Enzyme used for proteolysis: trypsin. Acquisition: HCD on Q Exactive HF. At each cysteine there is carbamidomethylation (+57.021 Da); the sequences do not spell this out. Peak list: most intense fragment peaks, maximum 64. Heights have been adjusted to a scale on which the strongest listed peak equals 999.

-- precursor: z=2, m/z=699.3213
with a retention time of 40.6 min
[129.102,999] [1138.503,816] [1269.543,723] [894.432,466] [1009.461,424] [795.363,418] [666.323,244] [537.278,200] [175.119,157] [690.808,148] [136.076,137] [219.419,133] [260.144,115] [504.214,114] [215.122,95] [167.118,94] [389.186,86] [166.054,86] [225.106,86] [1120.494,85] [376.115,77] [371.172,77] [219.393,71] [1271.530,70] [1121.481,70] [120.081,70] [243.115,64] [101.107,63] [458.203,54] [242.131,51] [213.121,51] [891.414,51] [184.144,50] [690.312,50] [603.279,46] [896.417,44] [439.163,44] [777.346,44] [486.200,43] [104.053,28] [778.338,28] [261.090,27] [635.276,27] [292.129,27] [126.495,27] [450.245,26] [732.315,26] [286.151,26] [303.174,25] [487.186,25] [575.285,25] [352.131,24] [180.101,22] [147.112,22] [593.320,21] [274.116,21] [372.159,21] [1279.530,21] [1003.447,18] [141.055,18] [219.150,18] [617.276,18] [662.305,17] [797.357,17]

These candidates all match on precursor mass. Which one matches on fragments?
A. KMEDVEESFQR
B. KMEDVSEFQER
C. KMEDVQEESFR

A.

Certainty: 0.99
Identified fragments: 1138.50 y9 | 1269.54 y10 | 894.43 y7 | 1009.46 y8 | 795.36 y6 | 666.32 y5 | 537.28 y4 | 175.12 y1 | 690.81 parent-NH3++ | 260.14 b2 | 504.21 b4 | 389.19 b3 | 1120.49 y9-H2O | 376.12 internal MED | 371.17 b3-H2O | 1121.48 y9-NH3 | 120.08 imm(F) | 243.12 b2-NH3 | 101.11 a1 | 242.13 b2-H2O | 690.31 parent-H2O++ | 603.28 b5 | 777.35 y6-H2O | 486.20 b4-H2O | 104.05 imm(M) | 778.34 y6-NH3 | 261.09 internal ME | 635.28 y10++ | 450.25 y3 | 286.15 y2-NH3 | 303.17 y2 | 487.19 b4-NH3 | 575.29 a5 | 372.16 b3-NH3